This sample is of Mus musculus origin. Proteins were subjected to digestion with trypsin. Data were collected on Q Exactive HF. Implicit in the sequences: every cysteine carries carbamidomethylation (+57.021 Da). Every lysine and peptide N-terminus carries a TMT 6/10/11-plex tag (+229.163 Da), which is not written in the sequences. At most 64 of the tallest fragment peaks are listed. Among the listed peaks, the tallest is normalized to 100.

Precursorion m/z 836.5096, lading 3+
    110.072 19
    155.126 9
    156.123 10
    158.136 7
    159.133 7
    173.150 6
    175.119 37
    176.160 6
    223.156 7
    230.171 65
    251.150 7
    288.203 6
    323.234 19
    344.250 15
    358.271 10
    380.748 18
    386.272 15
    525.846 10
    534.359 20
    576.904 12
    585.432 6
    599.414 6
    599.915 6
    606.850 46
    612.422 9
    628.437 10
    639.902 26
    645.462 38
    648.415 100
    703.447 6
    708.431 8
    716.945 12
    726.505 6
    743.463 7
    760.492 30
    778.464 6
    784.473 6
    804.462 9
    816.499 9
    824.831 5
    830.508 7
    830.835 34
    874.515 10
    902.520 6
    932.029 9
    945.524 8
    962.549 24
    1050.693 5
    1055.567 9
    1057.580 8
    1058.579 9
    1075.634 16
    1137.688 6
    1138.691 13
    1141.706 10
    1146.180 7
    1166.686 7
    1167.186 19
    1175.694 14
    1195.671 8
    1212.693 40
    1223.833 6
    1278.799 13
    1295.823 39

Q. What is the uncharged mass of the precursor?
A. It is 2506.507 Da, since (m/z − 1.00728) × 3 gives that value.

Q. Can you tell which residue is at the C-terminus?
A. Arginine, i.e. R.

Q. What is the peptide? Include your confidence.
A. RKPLNIDHLSDDKLR (prob. 99%)

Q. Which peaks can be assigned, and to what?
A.
ion	m/z
Imm-H	110.072
y1	175.119
internal-HL-CO	223.156
cleaved tag	230.171
internal-HL	251.150
y2	288.203
y3++	323.234
y4++	380.748
b1	386.272
b5-NH3++	525.846
b5++	534.359
y8++	606.850
y3-NH3	628.437
b7-NH3++	639.902
y3	645.462
b7++	648.415
b8-NH3++	708.431
b8++	716.945
b2-NH3	726.505
y4-NH3	743.463
y4	760.492
parent-H2O+++	830.508
parent-NH3+++	830.835
b11++	874.515
b12++	932.029
y6-NH3	945.524
y6	962.549
b5-NH3	1050.693
y7	1075.634
y8-NH3	1195.671
y8	1212.693
b7-NH3	1278.799
b7	1295.823